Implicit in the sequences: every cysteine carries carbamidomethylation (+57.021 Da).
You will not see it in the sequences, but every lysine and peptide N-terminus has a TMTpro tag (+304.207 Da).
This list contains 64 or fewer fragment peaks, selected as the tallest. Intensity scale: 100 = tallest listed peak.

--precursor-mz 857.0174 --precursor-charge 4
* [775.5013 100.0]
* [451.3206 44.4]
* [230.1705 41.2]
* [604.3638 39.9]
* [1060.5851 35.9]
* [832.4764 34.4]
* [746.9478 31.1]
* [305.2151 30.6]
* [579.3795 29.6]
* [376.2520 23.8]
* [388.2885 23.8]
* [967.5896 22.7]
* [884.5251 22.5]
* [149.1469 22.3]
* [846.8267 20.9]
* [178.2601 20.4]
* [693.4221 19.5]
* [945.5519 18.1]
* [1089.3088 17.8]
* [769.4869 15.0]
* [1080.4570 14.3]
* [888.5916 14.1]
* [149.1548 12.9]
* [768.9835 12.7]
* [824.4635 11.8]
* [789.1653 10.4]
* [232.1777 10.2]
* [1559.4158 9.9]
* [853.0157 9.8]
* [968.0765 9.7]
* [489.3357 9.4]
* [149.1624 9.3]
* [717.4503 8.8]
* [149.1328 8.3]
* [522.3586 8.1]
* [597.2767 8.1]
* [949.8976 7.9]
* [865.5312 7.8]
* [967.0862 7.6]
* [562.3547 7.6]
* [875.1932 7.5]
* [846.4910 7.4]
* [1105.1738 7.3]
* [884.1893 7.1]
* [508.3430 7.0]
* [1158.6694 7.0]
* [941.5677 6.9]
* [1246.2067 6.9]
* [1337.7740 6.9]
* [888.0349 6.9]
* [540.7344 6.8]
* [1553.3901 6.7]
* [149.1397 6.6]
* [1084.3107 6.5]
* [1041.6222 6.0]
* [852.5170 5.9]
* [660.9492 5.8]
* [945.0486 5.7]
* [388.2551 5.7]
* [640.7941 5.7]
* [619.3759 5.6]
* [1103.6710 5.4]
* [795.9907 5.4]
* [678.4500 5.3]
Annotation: {"y4": 775.5013, "y1": 451.3206, "b3": 604.3638, "b7": 1060.5851, "b5": 832.4764, "b8^2": 746.9478, "intact tag": 305.2151, "y2": 579.3795, "b1": 376.2520, "b15^3 isotope": 846.8267, "b6": 945.5519, "y8^2 isotope": 769.4869, "y5": 888.5916, "y8^2": 768.9835, "y13^3": 789.1653, "y10-H2O^2": 853.0157, "b2": 489.3357, "b4": 717.4503, "y12^2": 967.0862, "y2-NH3": 562.3547, "b15^3": 846.4910, "b16^3": 884.1893, "prec-H2O^4": 852.5170, "y6^2": 660.9492, "b12^2": 945.0486, "y4^2": 388.2551, "y3": 678.4500}
Likeliest peptide: ALDIDLDKPLADSEKLPVQK - 99%
Mods: only the fixed ones
Mass error: +2.0 ppm
Matched intensity: 57%
Backbone bonds with an ion: 15 of 19
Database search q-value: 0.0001
From protein: AP-3 complex subunit delta-1 (Ap3d1, O54774)
Taxon: Mus musculus
Neutral mass: 3424.040 Da
Order taken from the database: P9-D12, S13-E14

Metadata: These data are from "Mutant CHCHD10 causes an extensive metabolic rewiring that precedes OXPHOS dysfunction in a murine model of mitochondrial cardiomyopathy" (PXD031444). Sample: Mus musculus. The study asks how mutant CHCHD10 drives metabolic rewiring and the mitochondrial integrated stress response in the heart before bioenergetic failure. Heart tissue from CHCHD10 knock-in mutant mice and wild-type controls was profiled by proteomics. For digestion, trypsin was used. Fragmentation was carried out by HCD, with Orbitrap Fusion Lumos as the instrument.